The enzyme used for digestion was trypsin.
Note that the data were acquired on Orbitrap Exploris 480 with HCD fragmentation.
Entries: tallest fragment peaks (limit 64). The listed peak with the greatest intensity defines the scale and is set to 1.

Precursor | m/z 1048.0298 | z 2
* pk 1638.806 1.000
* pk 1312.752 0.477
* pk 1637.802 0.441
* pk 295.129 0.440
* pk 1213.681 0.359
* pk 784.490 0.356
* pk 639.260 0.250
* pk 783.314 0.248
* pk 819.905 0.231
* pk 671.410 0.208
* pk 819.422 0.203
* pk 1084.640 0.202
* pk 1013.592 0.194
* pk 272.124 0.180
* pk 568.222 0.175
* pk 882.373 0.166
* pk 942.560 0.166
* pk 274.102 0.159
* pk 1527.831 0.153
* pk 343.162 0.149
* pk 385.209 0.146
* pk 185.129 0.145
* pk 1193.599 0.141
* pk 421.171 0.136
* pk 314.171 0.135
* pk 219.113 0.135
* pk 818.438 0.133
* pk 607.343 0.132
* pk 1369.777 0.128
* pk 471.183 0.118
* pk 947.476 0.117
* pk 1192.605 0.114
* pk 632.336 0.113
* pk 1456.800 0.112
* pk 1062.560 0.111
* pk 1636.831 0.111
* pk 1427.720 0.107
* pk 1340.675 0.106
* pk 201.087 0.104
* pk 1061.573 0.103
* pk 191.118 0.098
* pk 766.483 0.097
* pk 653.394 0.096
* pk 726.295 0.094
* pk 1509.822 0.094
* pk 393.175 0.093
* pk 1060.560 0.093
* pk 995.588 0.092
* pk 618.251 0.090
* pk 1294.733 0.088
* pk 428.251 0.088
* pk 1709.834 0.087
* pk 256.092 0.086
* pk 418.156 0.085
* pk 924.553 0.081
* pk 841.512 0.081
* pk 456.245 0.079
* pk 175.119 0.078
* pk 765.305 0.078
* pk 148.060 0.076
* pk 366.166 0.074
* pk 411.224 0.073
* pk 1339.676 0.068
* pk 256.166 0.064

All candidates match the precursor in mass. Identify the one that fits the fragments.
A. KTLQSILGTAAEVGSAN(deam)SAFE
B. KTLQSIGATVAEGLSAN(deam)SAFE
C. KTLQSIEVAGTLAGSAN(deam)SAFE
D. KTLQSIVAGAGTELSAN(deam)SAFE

The answer is KTLQSILGTAAEVGSAN(deam)SAFE, option A. b and y ions with a match: 20 for A, 10 for B, 12 for C and 11 for D.

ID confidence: fairly high
Fragment annotation: 148.060 = y1+; 191.118 = internal AF-CO; 201.087 = internal AE; 219.113 = internal AF; 256.092 = internal SAN(deam)-H2O; 272.124 = internal AAE; 274.102 = internal SAN(deam); 295.129 = y2+; 366.166 = y3+; 421.171 = internal N(deam)SAF; 568.222 = y5+; 607.343 = b12++; 639.260 = y6+; 653.394 = b6-H2O+; 671.410 = b6+; 726.295 = y7+; 765.305 = y8-H2O+; 766.483 = b7-H2O+; 783.314 = y8+; 784.490 = b7+; 841.512 = b8+; 882.373 = y9+; 924.553 = b9-H2O+; 942.560 = b9+; 995.588 = b10-H2O+; 1013.592 = b10+; 1084.640 = b11+; 1213.681 = b12+; 1294.733 = b13-H2O+; 1312.752 = b13+; 1369.777 = b14+; 1456.800 = b15+; 1509.822 = b16-H2O+; 1527.831 = b16+